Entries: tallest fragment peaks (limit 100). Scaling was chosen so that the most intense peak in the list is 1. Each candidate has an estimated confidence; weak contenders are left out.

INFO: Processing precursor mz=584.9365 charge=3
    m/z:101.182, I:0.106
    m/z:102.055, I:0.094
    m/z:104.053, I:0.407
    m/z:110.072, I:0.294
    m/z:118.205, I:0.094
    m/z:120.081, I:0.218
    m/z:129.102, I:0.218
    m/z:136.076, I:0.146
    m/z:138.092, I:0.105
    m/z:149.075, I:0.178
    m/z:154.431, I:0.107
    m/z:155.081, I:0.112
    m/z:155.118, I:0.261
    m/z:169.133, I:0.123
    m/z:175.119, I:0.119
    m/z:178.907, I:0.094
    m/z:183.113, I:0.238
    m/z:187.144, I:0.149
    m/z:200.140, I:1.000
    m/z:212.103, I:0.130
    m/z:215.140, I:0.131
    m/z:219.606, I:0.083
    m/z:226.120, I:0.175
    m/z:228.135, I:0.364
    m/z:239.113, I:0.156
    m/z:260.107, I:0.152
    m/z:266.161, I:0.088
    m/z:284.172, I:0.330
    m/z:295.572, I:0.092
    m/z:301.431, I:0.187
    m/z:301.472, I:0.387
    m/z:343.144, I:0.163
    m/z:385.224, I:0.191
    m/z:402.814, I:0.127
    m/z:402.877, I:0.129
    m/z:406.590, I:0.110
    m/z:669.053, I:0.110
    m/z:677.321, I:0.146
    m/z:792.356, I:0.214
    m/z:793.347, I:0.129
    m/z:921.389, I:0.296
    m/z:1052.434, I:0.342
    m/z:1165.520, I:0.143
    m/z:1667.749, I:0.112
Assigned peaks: 284.172 y2; 385.224 y3; 677.321 y5; 792.356 y6; 921.389 y7; 1052.434 y8; 1165.520 y9; 228.135 b2; 129.102 y1-H2O; 266.161 y2-H2O; 200.140 a2; 187.144 TL-CO internal; 215.140 TL internal; 239.113 TH internal; 260.107 MQ internal; 102.055 immonium E; 104.053 immonium M; 110.072 immonium H; 136.076 immonium Y
Shortlist:
- NLMQTLMEDYETHK | near certain
PTMs: none; Calculated mass: 1751.7859 Da; Precursor mass error: +1.0 ppm; Explained intensity: 57%; Bonds covered: 8 of 13; Neutral mass: 1751.788 Da; Order not fixed by the main ion series: N1-L2, M3-T5, Y10-E11, H13-K14

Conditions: Species: Sus scrofa domesticus. Digestion enzyme: trypsin. Run on Q Exactive HF, fragmented with HCD.